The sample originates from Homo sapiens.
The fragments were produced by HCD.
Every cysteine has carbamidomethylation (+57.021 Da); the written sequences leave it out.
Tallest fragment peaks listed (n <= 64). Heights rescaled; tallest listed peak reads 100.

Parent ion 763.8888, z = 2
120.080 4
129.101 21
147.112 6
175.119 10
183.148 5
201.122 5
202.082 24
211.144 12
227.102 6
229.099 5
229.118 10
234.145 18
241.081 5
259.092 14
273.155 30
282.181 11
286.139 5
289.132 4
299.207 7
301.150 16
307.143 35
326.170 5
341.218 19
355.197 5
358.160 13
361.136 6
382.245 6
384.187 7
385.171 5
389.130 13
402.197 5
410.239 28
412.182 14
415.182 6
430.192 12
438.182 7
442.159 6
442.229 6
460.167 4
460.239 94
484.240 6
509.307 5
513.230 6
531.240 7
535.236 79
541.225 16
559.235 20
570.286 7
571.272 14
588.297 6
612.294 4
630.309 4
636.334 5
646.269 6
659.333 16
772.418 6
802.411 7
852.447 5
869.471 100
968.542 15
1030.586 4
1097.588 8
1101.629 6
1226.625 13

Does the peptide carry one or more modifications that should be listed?
Nope.

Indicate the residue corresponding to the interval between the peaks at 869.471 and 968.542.
Gap: 99.071 | Match: valine (V) | Residue mass: 99.068

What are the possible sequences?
{"SGGVEEVPLAQPESK": "99%"}

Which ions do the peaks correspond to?
147.112 [y1], 234.145 [y2], 460.239 [y4], 588.297 [y5], 659.333 [y6], 772.418 [y7], 869.471 [y8], 968.542 [y9], 1097.588 [y10], 1226.625 [y11], 202.082 [b3], 301.150 [b4], 430.192 [b5], 559.235 [b6], 129.101 [y1-H2O], 442.229 [y4-H2O], 570.286 [y5-H2O], 571.272 [y5-NH3], 852.447 [y8-NH3], 412.182 [b5-H2O], 541.225 [b6-H2O], 273.155 [a4], 402.197 [a5], 531.240 [a6], 183.148 [internal PL-CO], 201.122 [internal VE-CO], 211.144 [internal PL], 227.102 [internal PE], 229.118 [internal VE], 241.081 [internal EE-H2O], 259.092 [internal EE], 282.181 [internal PLA], 286.139 [internal GVE], 326.170 [internal EVP], 358.160 [internal VEE], 410.239 [internal PLAQ], 415.182 [internal GVEE], 636.334 [internal PLAQPE]